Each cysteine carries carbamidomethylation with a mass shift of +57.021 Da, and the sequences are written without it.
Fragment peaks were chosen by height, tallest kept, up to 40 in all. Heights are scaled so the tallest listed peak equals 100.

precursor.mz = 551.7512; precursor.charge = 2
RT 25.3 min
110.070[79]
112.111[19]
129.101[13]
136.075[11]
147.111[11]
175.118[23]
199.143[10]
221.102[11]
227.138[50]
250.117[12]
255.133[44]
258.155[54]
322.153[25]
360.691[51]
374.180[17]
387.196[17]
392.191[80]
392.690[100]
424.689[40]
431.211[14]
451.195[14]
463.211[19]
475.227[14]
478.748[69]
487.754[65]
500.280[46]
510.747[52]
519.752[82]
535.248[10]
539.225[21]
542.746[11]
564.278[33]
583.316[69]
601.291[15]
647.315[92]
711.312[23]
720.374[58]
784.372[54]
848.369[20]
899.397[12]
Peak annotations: no ion series assigned
Likeliest peptide: unassigned

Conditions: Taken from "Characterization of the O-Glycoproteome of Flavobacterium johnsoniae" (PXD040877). The sample is from Flavobacterium johnsoniae UW101. Conditions of this sample: strain: UW101; material: soluble fraction; extract: SDS-PAGE gel bands, trypsin digest. The proteins underwent trypsin digestion. Instrument of acquisition: Orbitrap Fusion Lumos.